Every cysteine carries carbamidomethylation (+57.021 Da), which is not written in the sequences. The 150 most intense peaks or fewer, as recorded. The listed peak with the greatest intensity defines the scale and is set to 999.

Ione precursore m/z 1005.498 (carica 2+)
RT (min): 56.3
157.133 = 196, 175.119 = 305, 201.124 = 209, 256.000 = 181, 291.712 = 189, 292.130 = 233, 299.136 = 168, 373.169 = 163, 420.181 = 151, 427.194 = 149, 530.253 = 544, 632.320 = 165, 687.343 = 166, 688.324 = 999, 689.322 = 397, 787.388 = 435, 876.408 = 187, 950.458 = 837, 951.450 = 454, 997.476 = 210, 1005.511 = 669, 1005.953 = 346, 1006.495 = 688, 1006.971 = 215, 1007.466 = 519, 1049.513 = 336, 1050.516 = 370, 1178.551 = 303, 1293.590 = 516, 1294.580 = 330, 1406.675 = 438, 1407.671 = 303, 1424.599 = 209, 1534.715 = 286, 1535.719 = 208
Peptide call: AISGFQLDEVYVGTPEER
Estimated confidence: 99%
Next best: nothing close
Modified residues: none
Molecular formula: C89H136N22O31
Monoisotopic mass: 2008.9742 Da
Explained intensity: 57%
Source protein: Uncharacterized protein (CAUS1442_LOCUS8753, A0A7R9WX00)
Position in protein: 97-114
Species: Craspedostauros australis
Order taken from the database: A1-F5, G13-T14, P15-E17
Fragment annotation: [(157.133, "a2"), (175.119, "y1"), (201.124, "int IS"), (292.130, "int SGF"), (530.253, "y4"), (688.324, "y6"), (689.322, "y6 M+1"), (787.388, "y7"), (950.458, "y8"), (1049.513, "y9"), (1050.516, "y9 M+1"), (1178.551, "y10"), (1293.590, "y11"), (1406.675, "y12"), (1407.671, "y12 M+1"), (1534.715, "y13"), (1535.719, "y13 M+1")]

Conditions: The sample comes from Craspedostauros australis. Conditions of this sample: material: frustule (cell wall) extract. Cleavage enzyme: trypsin. The mass spectrometer was Q Exactive HF.